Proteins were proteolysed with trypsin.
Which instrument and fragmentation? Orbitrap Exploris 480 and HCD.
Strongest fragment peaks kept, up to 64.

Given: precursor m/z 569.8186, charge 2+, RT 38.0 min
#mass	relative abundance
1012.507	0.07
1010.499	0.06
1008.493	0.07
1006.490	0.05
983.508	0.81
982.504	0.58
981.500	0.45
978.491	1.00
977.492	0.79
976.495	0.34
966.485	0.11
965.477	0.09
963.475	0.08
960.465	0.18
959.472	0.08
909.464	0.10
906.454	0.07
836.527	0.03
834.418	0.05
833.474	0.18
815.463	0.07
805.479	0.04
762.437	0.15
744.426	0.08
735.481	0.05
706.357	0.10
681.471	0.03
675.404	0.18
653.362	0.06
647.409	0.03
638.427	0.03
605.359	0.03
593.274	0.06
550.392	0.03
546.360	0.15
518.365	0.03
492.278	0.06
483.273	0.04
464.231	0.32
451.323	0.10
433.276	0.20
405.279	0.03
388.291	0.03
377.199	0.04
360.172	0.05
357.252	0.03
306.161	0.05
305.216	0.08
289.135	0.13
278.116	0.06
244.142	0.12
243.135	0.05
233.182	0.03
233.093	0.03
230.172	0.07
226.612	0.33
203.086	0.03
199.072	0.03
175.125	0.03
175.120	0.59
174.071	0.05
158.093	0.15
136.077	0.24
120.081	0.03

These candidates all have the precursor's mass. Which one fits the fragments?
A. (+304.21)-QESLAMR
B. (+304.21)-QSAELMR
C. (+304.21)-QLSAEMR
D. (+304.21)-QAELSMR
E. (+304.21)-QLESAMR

Choice E, (+304.21)-QLESAMR.

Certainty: 99%
Explained peaks: y1 (175.120); y4 (464.231); b1 (433.276); b3 (675.404); b5 (833.474); b2 (546.360); b4 (762.437); y1-NH3 (158.093); y2-NH3 (289.135); y6 (706.357); cleaved tag (305.216); b4-H2O (744.426); b5-H2O (815.463); y5 (593.274); y2 (306.161); y3-NH3 (360.172); y3 (377.199); a5 (805.479); a1 (405.279); a2 (518.365); a3 (647.409)